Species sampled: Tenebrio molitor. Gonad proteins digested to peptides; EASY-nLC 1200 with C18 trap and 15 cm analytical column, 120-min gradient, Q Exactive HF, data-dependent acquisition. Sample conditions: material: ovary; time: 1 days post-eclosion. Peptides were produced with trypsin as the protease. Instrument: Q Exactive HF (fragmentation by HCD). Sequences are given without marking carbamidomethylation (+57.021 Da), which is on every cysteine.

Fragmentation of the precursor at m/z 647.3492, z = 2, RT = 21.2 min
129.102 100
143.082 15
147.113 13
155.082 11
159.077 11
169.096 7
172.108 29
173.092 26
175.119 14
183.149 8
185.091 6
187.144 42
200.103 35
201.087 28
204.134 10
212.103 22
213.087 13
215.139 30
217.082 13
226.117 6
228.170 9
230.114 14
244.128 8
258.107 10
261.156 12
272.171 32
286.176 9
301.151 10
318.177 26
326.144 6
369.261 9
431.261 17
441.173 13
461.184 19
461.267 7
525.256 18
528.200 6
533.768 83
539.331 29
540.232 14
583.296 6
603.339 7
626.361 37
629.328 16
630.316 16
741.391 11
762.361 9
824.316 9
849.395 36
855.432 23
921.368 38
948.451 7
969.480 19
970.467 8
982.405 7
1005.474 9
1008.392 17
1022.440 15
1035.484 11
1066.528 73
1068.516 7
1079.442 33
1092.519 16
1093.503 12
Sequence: KVPNNDSPAVPR
Posterior probability: 99%
Other possibilities: none found
Modified residues: none; Molecular formula: C55H92N18O18; Monoisotopic mass: 1292.6837 Da; Precursor mass error: +0.1 ppm; Intensity explained: 30%; Observed mass: 1292.684 Da
Annotation: 175.119 is y1, 228.170 is b2, 272.171 is y2, 326.144 is int PNN, 441.173 is int PNND, 525.256 is y10-NH3++, 533.768 is y10++, 539.331 is y5, 583.296 is y11++, 626.361 is y6, 741.391 is y7, 855.432 is y8, 969.480 is y9, 1066.528 is y10